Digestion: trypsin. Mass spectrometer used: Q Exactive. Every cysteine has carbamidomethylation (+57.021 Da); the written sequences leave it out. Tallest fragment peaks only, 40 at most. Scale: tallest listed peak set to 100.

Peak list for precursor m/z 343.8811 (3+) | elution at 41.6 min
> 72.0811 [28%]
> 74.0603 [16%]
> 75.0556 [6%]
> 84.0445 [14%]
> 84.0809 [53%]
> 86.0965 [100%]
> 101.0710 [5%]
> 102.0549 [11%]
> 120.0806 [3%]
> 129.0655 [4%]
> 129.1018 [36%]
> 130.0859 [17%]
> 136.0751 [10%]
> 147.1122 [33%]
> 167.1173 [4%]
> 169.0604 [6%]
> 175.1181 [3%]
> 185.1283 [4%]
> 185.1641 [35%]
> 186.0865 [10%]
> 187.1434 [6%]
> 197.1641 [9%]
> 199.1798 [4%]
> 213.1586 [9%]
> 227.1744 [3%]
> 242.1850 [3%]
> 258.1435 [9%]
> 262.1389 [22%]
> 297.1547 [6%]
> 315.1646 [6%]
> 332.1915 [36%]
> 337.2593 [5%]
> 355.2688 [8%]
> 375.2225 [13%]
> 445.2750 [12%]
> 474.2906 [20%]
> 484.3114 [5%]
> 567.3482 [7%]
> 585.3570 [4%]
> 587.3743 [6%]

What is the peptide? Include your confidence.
{"KLLETLGQK": 0.99}

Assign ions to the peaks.
m/z 74.0603: y1++
m/z 84.0445: imm. E-H2O
m/z 84.0809: imm. K-NH3
m/z 86.0965: imm. L/I
m/z 101.0710: imm. Q
m/z 102.0549: imm. E
m/z 129.1018: y1-H2O
m/z 130.0859: y1-NH3
m/z 147.1122: y1
m/z 186.0865: GQ internal
m/z 199.1798: LL-CO internal
m/z 227.1744: LL internal
m/z 242.1850: b2
m/z 258.1435: y2-NH3
m/z 315.1646: y3-NH3
m/z 332.1915: y3
m/z 337.2593: b3-H2O
m/z 355.2688: b3
m/z 445.2750: y4
m/z 484.3114: b4
m/z 567.3482: b5-H2O
m/z 585.3570: b5

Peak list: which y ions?
y1, y3 and y4.

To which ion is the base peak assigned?
The m/z 86.0965 peak is imm. L/I, meaning the immonium ion of leucine or isoleucine.

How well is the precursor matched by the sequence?
With a calculated m/z of 343.8816, the error comes to -1.5 ppm.

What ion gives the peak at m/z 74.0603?
The peak at m/z 74.0603 is the ion y1++, which here means the last residue (K), charge 2+.